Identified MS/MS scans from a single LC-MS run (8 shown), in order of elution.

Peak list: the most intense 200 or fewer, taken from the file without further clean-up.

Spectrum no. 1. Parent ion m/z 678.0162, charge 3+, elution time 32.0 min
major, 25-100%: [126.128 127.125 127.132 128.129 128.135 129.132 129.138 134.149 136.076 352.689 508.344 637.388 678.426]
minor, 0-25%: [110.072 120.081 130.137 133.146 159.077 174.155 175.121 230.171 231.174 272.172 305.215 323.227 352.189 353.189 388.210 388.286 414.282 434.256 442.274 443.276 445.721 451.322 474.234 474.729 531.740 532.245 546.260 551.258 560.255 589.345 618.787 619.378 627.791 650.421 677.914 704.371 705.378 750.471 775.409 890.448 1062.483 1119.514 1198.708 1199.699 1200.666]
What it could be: {"[Acetyl]-MSGFSPELIDYLEGK[TMTpro]": 0.90}
Bonds covered: 5 of 14 | Protein match: General transcription factor IIIC, polypeptide 3 (Gtf3c3, Q3TMP1) | Order not shown by the fragments: M1-D10
Assignments:
imm(F): 120.08
reporter: 126.13
reporter: 127.13
reporter: 127.13
reporter: 128.13
reporter: 128.14
reporter: 129.13
reporter: 129.14
reporter: 130.14
reporter: 133.15
reporter: 134.15
imm(Y): 136.08
cleaved tag: 305.22
y1: 451.32
y2: 508.34
y3-H2O: 619.38
y3: 637.39
y4: 750.47
b10: 1119.51

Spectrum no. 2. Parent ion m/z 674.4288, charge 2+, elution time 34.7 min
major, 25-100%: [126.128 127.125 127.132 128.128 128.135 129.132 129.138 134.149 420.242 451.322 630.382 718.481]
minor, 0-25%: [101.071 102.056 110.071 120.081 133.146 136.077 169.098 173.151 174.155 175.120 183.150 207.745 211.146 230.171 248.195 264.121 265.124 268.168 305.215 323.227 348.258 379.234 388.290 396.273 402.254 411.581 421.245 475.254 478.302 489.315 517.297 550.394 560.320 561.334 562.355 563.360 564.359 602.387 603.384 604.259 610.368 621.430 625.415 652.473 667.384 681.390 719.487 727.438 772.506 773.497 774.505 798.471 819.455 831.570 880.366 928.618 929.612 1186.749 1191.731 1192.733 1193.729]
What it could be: {"[TMTpro]-DPLPAVK[TMTpro]": 0.99}
Bonds covered: 6 of 6 | Protein match: Ensconsin (Map7, O88735) | Order not shown by the fragments: none
Assignments:
reporter: 126.13
reporter: 127.13
reporter: 127.13
reporter: 128.13
reporter: 128.14
reporter: 129.13
reporter: 129.14
reporter: 133.15
reporter: 134.15
int PA: 169.10
int PL-CO: 183.15
int PL: 211.15
int PAV: 268.17
cleaved tag: 305.22
int PLPA: 379.23
b1: 420.24
b1 isotope: 421.25
y1: 451.32
int PLPAV: 478.30
b2: 517.30
y2: 550.39
a3: 602.39
y3: 621.43
b3: 630.38
y4: 718.48
y4 isotope: 719.49
b4: 727.44
b5: 798.47
y5: 831.57
y6: 928.62

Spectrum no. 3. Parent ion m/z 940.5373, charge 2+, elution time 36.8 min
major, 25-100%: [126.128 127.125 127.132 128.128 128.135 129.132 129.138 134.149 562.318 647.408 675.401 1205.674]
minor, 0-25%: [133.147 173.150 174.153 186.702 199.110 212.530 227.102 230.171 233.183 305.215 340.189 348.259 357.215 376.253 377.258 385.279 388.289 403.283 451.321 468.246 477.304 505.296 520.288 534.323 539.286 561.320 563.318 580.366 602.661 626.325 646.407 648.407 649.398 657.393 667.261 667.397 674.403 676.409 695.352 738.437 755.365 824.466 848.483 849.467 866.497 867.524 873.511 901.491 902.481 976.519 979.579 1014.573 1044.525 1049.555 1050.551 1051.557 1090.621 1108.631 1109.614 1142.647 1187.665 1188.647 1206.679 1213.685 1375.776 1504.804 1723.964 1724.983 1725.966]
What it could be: {"[TMTpro]-AEGIPELQASEK[TMTpro]": 0.99}
Bonds covered: 11 of 11 | Protein match: G protein-regulated inducer of neurite outgrowth 1 (Gprin1, Q3UNH4) | Order not shown by the fragments: none
Assignments:
reporter: 126.13
reporter: 127.13
reporter: 127.13
reporter: 128.13
reporter: 128.14
reporter: 129.13
reporter: 129.14
reporter: 133.15
reporter: 134.15
int PE-CO: 199.11
int PE: 227.10
cleaved tag: 305.22
int IPE: 340.19
a1: 348.26
b1: 376.25
b1 isotope: 377.26
y1: 451.32
int PELQ: 468.25
a2: 477.30
b2: 505.30
a3: 534.32
int PELQA: 539.29
b3: 562.32
b3 isotope: 563.32
y2: 580.37
a4: 647.41
a4 isotope: 648.41
y3-H2O: 649.40
b4-H2O: 657.39
y3: 667.40
b4: 675.40
b4 isotope: 676.41
y4: 738.44
y5-H2O: 848.48
y5-NH3: 849.47
y5: 866.50
b6: 901.49
y6: 979.58
b7: 1014.57
y7-H2O: 1090.62
y7: 1108.63
b8: 1142.65
y8-H2O: 1187.67
y8-NH3: 1188.65
y8: 1205.67
y8 isotope: 1206.68
b9: 1213.69
y10: 1375.78
y11: 1504.80

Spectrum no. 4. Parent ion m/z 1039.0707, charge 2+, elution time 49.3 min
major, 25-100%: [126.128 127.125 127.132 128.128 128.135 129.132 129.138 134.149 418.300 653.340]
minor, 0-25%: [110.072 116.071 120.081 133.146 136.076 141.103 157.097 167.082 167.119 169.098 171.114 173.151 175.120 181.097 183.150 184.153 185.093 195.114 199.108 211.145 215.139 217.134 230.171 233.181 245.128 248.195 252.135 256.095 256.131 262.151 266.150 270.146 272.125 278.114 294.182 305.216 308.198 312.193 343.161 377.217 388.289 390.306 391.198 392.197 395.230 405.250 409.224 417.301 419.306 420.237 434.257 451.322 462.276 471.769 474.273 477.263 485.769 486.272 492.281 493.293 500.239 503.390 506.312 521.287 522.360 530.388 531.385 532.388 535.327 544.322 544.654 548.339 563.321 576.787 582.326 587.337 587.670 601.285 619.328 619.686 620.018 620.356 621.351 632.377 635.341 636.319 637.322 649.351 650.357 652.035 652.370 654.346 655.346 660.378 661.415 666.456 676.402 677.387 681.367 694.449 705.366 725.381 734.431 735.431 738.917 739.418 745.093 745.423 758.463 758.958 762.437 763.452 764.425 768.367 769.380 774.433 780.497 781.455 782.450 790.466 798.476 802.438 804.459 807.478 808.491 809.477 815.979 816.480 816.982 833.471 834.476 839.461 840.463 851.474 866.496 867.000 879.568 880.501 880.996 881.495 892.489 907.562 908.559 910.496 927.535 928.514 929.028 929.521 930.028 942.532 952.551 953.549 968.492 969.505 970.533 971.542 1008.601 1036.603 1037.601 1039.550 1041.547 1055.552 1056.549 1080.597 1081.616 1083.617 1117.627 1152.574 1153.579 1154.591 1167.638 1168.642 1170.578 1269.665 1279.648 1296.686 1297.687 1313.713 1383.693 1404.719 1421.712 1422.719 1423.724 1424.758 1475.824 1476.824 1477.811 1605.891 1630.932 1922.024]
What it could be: {"[TMTpro]-LLYNVEMEQMAK[TMTpro]": 0.99}
Bonds covered: 11 of 11 | Protein match: Brefeldin A-inhibited guanine nucleotide-exchange protein 2 (Arfgef2, A2A5R2) | Order not shown by the fragments: none
Assignments:
reporter: 126.13
reporter: 127.13
reporter: 127.13
reporter: 128.13
reporter: 128.14
reporter: 129.13
reporter: 129.14
reporter: 133.15
reporter: 134.15
imm(Y): 136.08
cleaved tag: 305.22
int NVE: 343.16
a1: 390.31
int LYN: 391.20
b1: 418.30
b1 isotope: 419.31
y1: 451.32
a2: 503.39
y2: 522.36
b2: 531.39
b2 isotope: 532.39
y7-H2O 2+: 576.79
a3: 666.46
b3: 694.45
y4-H2O: 763.45
y4-NH3: 764.43
a4: 780.50
y4: 781.46
b4: 808.49
a5: 879.57
y5-H2O: 892.49
b5: 907.56
b5 isotope: 908.56
y5: 910.50
b6: 1036.60
b6 isotope: 1037.60
y6: 1041.55
y7-H2O: 1152.57
y7-H2O isotope: 1153.58
y7-H2O 2nd isotope: 1154.59
b7: 1167.64
b7 isotope: 1168.64
y7: 1170.58
y8: 1269.67
b8-NH3: 1279.65
b8: 1296.69
b8 isotope: 1297.69
y9: 1383.69
b9: 1424.76
Likely co-fragmented peptide: [TMTpro]-ESQLAHIK[TMTpro]DEPPPLSPAPLTPATPSSLDPFFSR/4 at m/z 1038.56, with y1 175.12, y2 262.15, y3 409.22, b3 649.35, y5 653.34, b4 762.44, y6 768.37, b5 833.47, y8 968.49, b6 970.53, b7 1083.62, y13 1421.71

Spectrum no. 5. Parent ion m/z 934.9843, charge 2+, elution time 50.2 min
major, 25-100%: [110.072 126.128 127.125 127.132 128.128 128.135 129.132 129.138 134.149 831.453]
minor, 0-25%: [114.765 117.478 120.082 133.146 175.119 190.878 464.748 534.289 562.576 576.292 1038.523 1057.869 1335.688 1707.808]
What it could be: {"[TMTpro]-NDIFEDAAILC[Carbamidomethyl]QR": 0.90}
Bonds covered: 4 of 12 | Protein match: Exocyst complex component 5 (Exoc5, Q3TPX4) | Order not shown by the fragments: N1-D2, I3-D6, A7-I9, L10-Q12
Assignments:
imm(F): 120.08
reporter: 126.13
reporter: 127.13
reporter: 127.13
reporter: 128.13
reporter: 128.14
reporter: 129.13
reporter: 129.14
reporter: 133.15
reporter: 134.15
y1: 175.12
y8-H2O 2+: 464.75
b2: 534.29
y4: 576.29
y7: 831.45
b6: 1038.52
y11: 1335.69

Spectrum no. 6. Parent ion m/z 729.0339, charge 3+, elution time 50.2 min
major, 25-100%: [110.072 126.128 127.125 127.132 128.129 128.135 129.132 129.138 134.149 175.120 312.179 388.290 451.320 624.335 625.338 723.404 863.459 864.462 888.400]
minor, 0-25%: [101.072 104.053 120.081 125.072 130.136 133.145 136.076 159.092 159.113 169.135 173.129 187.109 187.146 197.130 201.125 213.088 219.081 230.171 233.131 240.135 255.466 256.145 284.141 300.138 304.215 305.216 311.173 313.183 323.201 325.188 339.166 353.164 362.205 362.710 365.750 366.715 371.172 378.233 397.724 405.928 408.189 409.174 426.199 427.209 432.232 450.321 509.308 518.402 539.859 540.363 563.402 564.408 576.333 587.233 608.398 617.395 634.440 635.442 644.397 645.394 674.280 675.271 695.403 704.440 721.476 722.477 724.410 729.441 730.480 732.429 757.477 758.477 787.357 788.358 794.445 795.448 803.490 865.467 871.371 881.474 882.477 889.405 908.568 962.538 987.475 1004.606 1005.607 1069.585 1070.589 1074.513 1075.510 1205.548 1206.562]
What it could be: {"[TMTpro]-GFDVASVMSVTLSC[Carbamidomethyl]DHR": 0.99}
Bonds covered: 13 of 16 | Protein match: Dihydrolipoyllysine-residue acetyltransferase component of pyruvate dehydrogenase complex, mitochondrial (Dlat, Q8BMF4) | Order not shown by the fragments: G1-F2, L12-C14
Assignments:
imm(M): 104.05
imm(H): 110.07
imm(F): 120.08
reporter: 126.13
reporter: 127.13
reporter: 127.13
reporter: 128.13
reporter: 128.14
reporter: 129.13
reporter: 129.14
reporter: 130.14
reporter: 133.15
reporter: 134.15
int SV-CO: 159.11
int VT-CO: 173.13
y1: 175.12
int SV: 187.11
int VT: 201.13
int MS: 219.08
cleaved tag: 305.22
y2: 312.18
y2 isotope: 313.18
y3: 427.21
b2: 509.31
b3: 624.34
b3 isotope: 625.34
b4: 723.40
b4 isotope: 724.41
y6: 787.36
y6 isotope: 788.36
b5: 794.45
b5 isotope: 795.45
b6-H2O: 863.46
b6-H2O isotope: 864.46
b6-H2O 2nd isotope: 865.47
y7-NH3: 871.37
b6: 881.47
b6 isotope: 882.48
y7: 888.40
y7 isotope: 889.41
b7-H2O: 962.54
y8: 987.48
y9: 1074.51
y9 isotope: 1075.51
y10: 1205.55

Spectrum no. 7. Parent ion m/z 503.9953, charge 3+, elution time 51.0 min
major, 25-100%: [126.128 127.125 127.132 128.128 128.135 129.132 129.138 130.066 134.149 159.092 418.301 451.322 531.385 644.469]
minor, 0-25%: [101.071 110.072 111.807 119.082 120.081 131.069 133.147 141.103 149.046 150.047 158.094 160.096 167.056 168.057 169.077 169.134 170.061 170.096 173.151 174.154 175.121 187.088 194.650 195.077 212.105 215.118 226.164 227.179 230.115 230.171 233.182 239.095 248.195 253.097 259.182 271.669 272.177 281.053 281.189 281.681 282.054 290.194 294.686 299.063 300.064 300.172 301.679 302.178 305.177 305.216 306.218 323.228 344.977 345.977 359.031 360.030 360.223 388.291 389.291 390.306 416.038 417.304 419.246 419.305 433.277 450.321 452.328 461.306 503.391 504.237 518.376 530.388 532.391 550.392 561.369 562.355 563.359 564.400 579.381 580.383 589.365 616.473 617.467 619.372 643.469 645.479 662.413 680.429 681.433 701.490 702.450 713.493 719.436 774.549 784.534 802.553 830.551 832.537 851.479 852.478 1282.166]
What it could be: {"[TMTpro]-LLLWTQK[TMTpro]": 0.95}
Bonds covered: 6 of 6 | Protein match: Microtubule-actin cross-linking factor 1, isoforms 1/2/3/4 (Macf1, Q9QXZ0) | Order not shown by the fragments: none
Assignments:
imm(Q): 101.07
reporter: 126.13
reporter: 127.13
reporter: 127.13
reporter: 128.13
reporter: 128.14
reporter: 129.13
reporter: 129.14
reporter: 133.15
reporter: 134.15
imm(W): 159.09
imm(W) isotope: 160.10
int TQ-H2O: 212.11
y1 2+: 226.16
int TQ: 230.12
int LW-CO: 272.18
y2-NH3 2+: 281.68
y2 2+: 290.19
int LW: 300.17
cleaved tag: 305.22
cleaved tag isotope: 306.22
a1: 390.31
b1: 418.30
b1 isotope: 419.31
y1: 451.32
y1 isotope: 452.33
b2: 531.39
b2 isotope: 532.39
y2-H2O: 561.37
y2-NH3: 562.36
y2-NH3 isotope: 563.36
y2: 579.38
y2 isotope: 580.38
a3: 616.47
b3: 644.47
y3-H2O: 662.41
y3: 680.43
y3 isotope: 681.43
a4: 802.55
b4: 830.55

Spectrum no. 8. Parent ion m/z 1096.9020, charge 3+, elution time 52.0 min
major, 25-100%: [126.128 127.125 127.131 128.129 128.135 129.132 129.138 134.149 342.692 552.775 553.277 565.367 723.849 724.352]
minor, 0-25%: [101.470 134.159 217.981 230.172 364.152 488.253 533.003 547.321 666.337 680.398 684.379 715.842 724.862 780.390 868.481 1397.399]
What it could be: {"[TMTpro]-QNHYQELNDILSLGNFTESTDGGK[TMTpro]": 0.90}
Bonds covered: 10 of 23 | Protein match: Gamma-aminobutyric acid type B receptor subunit 2 (Gabbr2, Q80T41) | Order not shown by the fragments: Q1-N2, Y4-Q5, L7-N8, L11-E18, S19-T20, G22-K24
Assignments:
reporter: 126.13
reporter: 127.13
reporter: 127.13
reporter: 128.13
reporter: 128.14
reporter: 129.13
reporter: 129.14
reporter: 134.15
reporter: 134.16
b3 2+: 342.69
b5 2+: 488.25
b2: 547.32
b6 2+: 552.78
b6 2+ isotope: 553.28
y3: 565.37
b8 2+: 666.34
y4: 680.40
b3: 684.38
b9 2+: 723.85
b9 2+ isotope: 724.35
b10 2+: 780.39
y6: 868.48

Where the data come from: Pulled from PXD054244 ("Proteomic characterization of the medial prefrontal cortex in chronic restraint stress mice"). The material is from Mus musculus. Medial prefrontal cortex lysed in SDS buffer with protease inhibitors, reduced with DTT, alkylated with iodoacetamide, acetone precipitated, digested, TMT labelled; LC-MS/MS on Orbitrap Fusion Lumos. The sample: material: medial prefrontal cortex. The enzyme used for digestion was trypsin. Instrument of acquisition: Orbitrap Fusion Lumos.